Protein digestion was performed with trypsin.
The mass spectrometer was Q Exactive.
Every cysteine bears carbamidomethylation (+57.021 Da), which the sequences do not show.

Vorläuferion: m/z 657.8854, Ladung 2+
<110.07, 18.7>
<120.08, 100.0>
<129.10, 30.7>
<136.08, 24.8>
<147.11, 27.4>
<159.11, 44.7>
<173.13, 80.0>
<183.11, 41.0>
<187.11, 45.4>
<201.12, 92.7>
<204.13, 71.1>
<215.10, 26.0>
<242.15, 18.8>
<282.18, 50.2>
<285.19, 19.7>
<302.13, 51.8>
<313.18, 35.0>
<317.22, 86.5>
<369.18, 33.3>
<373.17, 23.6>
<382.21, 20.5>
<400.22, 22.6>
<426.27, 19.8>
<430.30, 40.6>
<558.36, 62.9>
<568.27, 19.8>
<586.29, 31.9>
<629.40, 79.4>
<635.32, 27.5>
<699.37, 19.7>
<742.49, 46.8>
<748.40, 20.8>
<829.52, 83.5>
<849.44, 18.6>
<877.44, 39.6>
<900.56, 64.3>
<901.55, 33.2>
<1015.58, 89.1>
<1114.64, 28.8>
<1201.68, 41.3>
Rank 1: ISVDASLAGAIIGK
Match confidence: 0.99
Share of listed intensity explained: 70% | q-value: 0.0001 | Observed mass: 1313.756 Da
Assigned peaks: {"201.12": "b2", "1015.58": "y11", "317.22": "y3", "829.52": "y9", "173.13": "a2", "629.40": "y7", "204.13": "y2", "900.56": "y10", "558.36": "y6", "302.13": "int(SVD)", "282.18": "b3-H2O", "742.49": "y8", "187.11": "y2-NH3", "1201.68": "y13", "183.11": "b2-H2O", "430.30": "y4", "313.18": "int(LAGA)", "129.10": "y1-H2O", "1114.64": "y12", "147.11": "y1", "215.10": "int(VD)", "373.17": "int(SVDA)", "242.15": "int(LAG)"}